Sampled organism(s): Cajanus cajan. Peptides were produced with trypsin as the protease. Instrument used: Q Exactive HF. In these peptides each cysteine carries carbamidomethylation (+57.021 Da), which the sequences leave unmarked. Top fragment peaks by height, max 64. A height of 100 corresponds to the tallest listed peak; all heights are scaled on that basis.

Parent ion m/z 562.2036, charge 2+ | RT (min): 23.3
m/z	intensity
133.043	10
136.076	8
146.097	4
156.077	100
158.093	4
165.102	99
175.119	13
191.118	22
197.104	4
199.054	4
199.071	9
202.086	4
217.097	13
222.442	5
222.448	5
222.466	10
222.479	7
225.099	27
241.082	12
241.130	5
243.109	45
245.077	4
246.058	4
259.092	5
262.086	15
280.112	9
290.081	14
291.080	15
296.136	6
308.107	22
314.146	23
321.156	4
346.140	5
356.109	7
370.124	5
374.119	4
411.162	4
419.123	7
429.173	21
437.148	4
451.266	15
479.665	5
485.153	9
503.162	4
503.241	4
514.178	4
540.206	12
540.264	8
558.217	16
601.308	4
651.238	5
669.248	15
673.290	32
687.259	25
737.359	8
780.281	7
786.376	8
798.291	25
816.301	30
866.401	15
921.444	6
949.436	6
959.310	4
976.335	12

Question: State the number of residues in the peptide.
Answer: Its length is 9 residues.

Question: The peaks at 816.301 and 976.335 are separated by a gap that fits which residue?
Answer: The spacing of 160.034 matches cysteine (C) with carbamidomethylation, whose residue mass is 160.031.

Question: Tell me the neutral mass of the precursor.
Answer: A neutral mass of 1122.393 Da follows from (m/z − 1.00728) × 2.

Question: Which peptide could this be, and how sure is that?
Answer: FCEEEDASH (very strong, 99%)

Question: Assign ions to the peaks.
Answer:
m/z 156.08: y1
m/z 243.11: y2
m/z 314.15: y3
m/z 429.17: y4
m/z 558.22: y5
m/z 687.26: y6
m/z 816.30: y7
m/z 976.34: y8
m/z 308.11: b2
m/z 437.15: b3
m/z 225.10: y2-18
m/z 296.14: y3-18
m/z 411.16: y4-18
m/z 540.21: y5-18
m/z 669.25: y6-18
m/z 798.29: y7-18
m/z 479.67: y8-18(2+)
m/z 280.11: a2
m/z 241.08: internal EE-18
m/z 245.08: internal ED
m/z 259.09: internal EE
m/z 262.09: internal CE-28
m/z 290.08: internal CE
m/z 356.11: internal EED-18
m/z 374.12: internal EED
m/z 419.12: internal CEE
m/z 503.16: internal EEED
m/z 133.04: Imm-C(cam)
Apparently also in the isolation window: TREGNDLYR (2+), giving y1 175.12, y3 451.27, b6 673.29, y6 737.36, b7 786.38, y7 866.40, b8 949.44